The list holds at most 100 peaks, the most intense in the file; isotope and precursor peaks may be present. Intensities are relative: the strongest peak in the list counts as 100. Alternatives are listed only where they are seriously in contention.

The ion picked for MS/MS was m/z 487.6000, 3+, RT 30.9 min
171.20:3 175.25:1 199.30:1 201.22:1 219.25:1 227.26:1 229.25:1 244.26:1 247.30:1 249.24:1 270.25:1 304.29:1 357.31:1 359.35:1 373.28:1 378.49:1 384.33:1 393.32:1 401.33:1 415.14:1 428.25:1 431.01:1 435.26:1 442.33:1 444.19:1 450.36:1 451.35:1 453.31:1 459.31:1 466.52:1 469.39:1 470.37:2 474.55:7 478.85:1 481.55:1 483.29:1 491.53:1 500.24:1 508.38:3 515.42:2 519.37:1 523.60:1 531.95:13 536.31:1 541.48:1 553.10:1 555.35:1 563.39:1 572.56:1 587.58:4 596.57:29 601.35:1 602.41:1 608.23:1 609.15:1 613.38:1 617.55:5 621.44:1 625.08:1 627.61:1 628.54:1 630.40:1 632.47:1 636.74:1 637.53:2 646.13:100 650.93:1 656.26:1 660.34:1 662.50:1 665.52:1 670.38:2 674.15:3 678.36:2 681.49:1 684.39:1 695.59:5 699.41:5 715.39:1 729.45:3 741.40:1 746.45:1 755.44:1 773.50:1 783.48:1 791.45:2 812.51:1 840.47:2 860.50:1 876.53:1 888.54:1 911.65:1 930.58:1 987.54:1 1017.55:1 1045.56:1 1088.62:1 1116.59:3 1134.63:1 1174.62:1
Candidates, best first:
1) AVVEDRLGIGFER, 99%
Monoisotopic mass: 1459.7783 Da | Mass error: -0.1 ppm | Observed mass: 1459.778 Da
Peaks accounted for: 508.38 y(4); 678.36 y(6); 791.45 y(7); 474.55 y(8)++; 531.95 y(9)++; 596.57 y(10)++; 646.13 y(11)++; 695.59 y(12)++; 171.20 b(2)

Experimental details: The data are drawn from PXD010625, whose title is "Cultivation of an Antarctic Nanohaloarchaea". The sample: run type: fraction series; organism: Candidatus Nanohaloarchaeum antarcticus with Halorubrum lacusprofundi (enrichment co-culture); material: cells (whole cell protein extract); extract: SDS-PAGE gel slice, in-gel trypsin digest; fraction: gel slice below 52 kDa. Protease used: trypsin. MS used: Orbitrap Fusion Lumos. Fragment masses are of low resolution, good to about 0.5 m/z.